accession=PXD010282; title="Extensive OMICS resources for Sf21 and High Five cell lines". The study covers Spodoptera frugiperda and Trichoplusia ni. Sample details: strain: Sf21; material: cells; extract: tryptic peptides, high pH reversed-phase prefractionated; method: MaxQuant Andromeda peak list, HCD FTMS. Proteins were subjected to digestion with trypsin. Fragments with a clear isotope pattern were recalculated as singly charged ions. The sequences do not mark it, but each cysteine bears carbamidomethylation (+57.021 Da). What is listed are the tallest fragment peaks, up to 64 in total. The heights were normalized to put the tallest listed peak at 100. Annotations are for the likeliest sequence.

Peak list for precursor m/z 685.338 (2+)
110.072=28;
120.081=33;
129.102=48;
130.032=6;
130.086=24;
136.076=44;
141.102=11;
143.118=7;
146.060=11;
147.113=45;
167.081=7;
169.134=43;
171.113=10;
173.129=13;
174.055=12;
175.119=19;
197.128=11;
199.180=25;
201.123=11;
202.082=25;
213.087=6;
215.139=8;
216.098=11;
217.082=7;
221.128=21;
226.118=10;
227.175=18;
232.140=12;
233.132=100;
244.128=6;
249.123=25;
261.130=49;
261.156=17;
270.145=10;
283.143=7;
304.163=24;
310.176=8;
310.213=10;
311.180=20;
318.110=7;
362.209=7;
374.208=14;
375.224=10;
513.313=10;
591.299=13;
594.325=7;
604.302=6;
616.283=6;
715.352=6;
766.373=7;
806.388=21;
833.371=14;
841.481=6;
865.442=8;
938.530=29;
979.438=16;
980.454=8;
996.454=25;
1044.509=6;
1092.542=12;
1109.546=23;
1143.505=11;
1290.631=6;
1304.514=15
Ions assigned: y1 +K at 147.113 | y3 +LD at 375.224 | y5 +SE at 591.299 | y7 +SQ at 806.388 | y8 +W[+3.9949] at 996.454 | y9 +L at 1109.546 | b2 +M[+15.9949]I at 261.130 | b3 +L at 374.208 | y1-H2O at 129.102 | y1-NH3 at 130.086 | y2-H2O at 244.128 | y8-NH3 at 979.438 | b2-CH4SO at 197.128 | b3-CH4SO at 310.213 | a2 at 233.132
Interpretation: M[+15.9949]ILW[+3.9949]SQSELDK (fairly high)
Calculated mass: 1368.6595 Da | Share of listed intensity explained: 38%